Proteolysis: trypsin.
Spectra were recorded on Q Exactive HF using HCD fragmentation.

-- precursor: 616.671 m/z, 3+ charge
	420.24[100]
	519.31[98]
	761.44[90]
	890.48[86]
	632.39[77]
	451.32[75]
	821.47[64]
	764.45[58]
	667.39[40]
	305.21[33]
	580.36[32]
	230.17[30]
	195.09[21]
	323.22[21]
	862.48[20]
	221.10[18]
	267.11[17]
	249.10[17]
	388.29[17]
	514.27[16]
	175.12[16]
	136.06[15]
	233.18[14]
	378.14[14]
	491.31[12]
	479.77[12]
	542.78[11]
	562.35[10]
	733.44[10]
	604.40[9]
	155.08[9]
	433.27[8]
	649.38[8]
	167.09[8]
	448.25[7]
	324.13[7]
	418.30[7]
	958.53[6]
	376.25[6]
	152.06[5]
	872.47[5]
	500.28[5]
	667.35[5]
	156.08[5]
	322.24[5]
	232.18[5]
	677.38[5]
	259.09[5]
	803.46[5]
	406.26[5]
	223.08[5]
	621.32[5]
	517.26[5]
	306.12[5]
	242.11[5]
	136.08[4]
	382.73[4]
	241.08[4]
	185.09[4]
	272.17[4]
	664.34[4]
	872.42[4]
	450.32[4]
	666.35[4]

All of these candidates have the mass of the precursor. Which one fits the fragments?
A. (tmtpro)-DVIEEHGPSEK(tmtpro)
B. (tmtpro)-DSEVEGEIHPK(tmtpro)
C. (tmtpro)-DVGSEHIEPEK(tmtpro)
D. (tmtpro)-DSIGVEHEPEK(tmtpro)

(A)

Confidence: 99%
Assigned peaks: 420.24 b1, 519.31 b2, 761.44 b4, 890.48 b5, 632.39 b3, 451.32 y1, 821.47 y5, 764.45 y4, 667.39 y3, 305.21 tag ion, 580.36 y2, 195.09 int HG, 862.48 a5, 267.11 int EH, 249.10 int EH-H2O, 514.27 b6 2+, 491.31 a2, 479.77 y6 2+, 542.78 b7 2+, 562.35 y2-H2O, 733.44 a4, 604.40 a3, 155.08 int GP, 649.38 y3-H2O, 167.09 int HG-CO, 324.13 int EHG, 958.53 y6, 872.47 b5-H2O, 259.09 int EE, 803.46 y5-H2O, 306.12 int EHG-H2O, 242.11 int GPS, 382.73 y4 2+, 241.08 int EE-H2O, 185.09 int PS